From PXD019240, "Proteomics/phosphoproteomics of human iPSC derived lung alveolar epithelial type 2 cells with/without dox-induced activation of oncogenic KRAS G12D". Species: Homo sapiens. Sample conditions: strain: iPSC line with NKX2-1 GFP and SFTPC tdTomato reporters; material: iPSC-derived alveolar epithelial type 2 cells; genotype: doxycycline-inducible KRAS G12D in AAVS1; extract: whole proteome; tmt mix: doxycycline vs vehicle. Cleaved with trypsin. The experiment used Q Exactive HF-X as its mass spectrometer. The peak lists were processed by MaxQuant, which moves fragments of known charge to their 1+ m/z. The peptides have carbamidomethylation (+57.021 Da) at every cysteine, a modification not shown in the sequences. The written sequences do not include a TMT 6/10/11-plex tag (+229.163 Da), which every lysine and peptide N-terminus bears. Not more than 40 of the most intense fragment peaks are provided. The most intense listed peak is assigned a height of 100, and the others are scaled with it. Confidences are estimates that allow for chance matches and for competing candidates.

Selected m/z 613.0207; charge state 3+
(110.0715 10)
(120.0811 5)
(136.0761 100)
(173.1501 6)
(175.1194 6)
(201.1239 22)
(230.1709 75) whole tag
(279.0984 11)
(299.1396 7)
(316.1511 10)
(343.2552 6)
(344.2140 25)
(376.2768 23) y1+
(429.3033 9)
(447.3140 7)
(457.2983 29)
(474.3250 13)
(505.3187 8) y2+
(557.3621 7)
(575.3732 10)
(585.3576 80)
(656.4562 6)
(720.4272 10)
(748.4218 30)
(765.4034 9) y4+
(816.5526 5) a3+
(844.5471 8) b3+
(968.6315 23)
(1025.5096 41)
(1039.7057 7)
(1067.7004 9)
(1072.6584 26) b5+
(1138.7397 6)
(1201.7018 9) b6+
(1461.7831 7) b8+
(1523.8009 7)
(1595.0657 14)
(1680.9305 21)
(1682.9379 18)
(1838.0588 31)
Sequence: WKALDEMEK
Est. probability: 90%
Alternatives: n/a
Modified residues: only the fixed ones
Calculated mass: 1836.0424 Da
Precursor error: -1.2 ppm
Explained intensity: 23%
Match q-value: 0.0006
Source protein: Paraspeckle component 1 (PSPC1, Q8WXF1)
Species: Homo sapiens
Order not fixed by the main ion series: W1-A3, L4-D5